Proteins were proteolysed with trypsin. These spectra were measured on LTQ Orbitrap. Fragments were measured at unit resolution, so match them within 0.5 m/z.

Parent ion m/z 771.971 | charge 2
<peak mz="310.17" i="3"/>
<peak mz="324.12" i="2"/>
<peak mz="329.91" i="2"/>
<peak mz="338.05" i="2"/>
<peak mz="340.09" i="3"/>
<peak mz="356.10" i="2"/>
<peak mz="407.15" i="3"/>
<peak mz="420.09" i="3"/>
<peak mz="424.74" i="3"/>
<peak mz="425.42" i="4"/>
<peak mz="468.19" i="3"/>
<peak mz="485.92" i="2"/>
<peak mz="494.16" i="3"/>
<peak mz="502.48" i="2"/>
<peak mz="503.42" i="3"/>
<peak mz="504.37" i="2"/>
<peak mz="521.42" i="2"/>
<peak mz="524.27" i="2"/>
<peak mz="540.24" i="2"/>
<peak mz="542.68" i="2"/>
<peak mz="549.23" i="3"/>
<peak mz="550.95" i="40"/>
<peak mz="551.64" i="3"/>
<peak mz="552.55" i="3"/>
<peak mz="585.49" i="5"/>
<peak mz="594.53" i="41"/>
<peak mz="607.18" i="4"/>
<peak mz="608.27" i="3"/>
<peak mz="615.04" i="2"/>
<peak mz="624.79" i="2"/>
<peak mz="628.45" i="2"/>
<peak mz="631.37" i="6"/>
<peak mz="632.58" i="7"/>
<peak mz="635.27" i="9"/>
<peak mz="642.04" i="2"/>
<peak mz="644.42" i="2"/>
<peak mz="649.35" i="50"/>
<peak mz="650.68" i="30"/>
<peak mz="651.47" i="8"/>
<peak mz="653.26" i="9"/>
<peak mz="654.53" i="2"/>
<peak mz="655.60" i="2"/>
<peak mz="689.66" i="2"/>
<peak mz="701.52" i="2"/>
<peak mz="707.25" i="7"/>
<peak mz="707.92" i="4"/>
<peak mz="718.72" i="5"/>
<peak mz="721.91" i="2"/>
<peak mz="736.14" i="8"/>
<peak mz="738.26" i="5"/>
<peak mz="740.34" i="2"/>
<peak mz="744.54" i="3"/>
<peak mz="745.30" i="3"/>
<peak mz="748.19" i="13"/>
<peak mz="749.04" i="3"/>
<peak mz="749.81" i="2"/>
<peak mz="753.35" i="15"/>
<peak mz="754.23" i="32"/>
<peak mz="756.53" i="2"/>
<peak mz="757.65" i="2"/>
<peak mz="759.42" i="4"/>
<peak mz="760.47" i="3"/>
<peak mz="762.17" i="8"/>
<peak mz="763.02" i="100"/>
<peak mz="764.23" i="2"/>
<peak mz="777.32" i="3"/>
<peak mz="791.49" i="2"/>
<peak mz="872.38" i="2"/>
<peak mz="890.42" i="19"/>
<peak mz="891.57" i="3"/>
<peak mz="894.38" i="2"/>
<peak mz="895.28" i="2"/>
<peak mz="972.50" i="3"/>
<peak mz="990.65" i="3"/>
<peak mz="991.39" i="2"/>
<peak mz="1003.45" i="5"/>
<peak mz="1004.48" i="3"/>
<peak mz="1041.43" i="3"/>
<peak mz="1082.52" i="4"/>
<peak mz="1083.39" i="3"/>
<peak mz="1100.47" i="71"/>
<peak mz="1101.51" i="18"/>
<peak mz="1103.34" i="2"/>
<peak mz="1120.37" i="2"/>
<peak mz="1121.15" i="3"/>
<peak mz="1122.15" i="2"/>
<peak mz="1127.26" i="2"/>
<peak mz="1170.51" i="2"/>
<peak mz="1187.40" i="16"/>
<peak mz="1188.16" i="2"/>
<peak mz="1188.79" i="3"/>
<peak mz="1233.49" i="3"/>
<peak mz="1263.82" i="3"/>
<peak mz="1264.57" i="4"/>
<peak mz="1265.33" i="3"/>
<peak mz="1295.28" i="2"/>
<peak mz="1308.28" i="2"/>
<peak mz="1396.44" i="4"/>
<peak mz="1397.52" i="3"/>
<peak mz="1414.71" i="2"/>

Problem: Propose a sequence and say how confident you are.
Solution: ELLSPLIKPGNAYK, probability 0.99

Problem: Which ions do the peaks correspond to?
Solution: y2 (310.17); b3-18 (338.05); b3 (356.10); b5 (540.24); y10^2 (550.95); y11^2 (594.53); b6-18 (635.27); y6 (649.35); y12^2 (650.68); b6 (653.26); precursor-18^2 (763.02); y7 (777.32); y8-18 (872.38); y8 (890.42); y8 isotope (891.57); b8 (894.38); y9 (1003.45); y9 isotope (1004.48); y10-18 (1082.52); y10-18 isotope (1083.39); y10 (1100.47); y10 isotope (1101.51); y11 (1187.40)

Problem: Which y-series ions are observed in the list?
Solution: y2, y6, y7, y8, y9, y10, y11 and y12.